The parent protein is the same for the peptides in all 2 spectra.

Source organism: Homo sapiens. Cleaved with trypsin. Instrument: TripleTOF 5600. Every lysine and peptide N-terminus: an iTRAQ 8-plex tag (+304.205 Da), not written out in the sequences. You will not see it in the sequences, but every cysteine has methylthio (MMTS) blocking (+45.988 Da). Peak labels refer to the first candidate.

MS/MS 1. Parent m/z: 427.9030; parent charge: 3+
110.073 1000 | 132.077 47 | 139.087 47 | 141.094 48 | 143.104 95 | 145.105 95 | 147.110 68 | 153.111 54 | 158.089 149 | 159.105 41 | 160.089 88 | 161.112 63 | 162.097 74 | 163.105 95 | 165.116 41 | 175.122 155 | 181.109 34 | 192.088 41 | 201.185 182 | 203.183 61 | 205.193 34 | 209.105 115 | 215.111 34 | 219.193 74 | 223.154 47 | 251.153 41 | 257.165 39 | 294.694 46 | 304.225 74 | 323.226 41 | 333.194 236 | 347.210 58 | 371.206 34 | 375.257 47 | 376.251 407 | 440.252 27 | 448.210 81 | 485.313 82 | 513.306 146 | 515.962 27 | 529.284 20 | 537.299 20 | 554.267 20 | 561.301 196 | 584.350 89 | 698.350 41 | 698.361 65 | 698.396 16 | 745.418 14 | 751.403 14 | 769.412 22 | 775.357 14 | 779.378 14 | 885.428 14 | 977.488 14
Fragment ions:
175.12	y1
333.19	y3
448.21	y4
561.30	y5
698.36	y6
376.25	b1
513.31	b2
584.35	b3
215.11	y2-NH3
485.31	a2
181.11	int. HA-CO
209.11	int. HA
251.15	int. HL
110.07	Imm-H
Putative IDs:
  AHAHLDTGR - firm, 99%

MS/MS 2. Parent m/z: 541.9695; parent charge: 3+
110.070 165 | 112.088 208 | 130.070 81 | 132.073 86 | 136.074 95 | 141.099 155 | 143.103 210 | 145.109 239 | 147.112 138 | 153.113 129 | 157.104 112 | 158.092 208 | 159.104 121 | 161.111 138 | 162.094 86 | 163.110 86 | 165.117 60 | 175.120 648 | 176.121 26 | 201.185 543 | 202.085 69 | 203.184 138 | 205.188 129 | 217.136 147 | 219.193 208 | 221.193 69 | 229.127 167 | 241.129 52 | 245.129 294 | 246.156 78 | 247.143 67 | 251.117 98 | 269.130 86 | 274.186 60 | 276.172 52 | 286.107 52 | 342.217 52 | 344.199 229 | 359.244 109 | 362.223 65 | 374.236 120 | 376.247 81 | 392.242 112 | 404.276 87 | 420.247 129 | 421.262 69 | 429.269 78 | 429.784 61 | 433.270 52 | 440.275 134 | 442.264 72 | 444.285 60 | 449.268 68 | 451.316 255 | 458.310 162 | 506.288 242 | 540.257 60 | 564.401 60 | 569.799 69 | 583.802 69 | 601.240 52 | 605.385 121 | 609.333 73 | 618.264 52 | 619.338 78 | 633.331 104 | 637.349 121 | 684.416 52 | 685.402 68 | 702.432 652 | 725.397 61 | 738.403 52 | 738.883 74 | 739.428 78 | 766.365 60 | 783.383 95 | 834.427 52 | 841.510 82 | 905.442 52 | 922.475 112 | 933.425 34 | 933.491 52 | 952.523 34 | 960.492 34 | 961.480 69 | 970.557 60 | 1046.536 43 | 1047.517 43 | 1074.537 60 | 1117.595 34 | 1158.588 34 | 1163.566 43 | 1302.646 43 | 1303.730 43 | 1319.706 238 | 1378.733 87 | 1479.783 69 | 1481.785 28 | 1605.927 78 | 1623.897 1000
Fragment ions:
175.12	y1
246.16	y2
359.24	y3
458.31	y4
605.39	y5
702.43	y6
392.24	b1
449.27	b2
506.29	b3
766.37	b5
922.48	b6
583.80	b8 2+
633.33	b9 2+
1378.73	b10
725.40	b11 2+
158.09	y1-NH3
229.13	y2-NH3
342.22	y3-NH3
685.40	y6-NH3
841.51	y7-NH3
421.26	y7-NH3 2+
970.56	y8-NH3
905.44	b6-NH3
1623.90	parent
344.20	int. PFV
112.09	Imm-R-NH3
176.12	y1 M+1
Putative IDs:
  SGGMERPFVLAR - firm, 99%

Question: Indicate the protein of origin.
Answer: Neutral alpha-glucosidase AB (GANAB, Q14697).

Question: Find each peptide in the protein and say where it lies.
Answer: SGGMERPFVLAR (591-602), AHAHLDTGR (675-683).

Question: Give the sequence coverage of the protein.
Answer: Covered: 21 of 944 residues = 2%.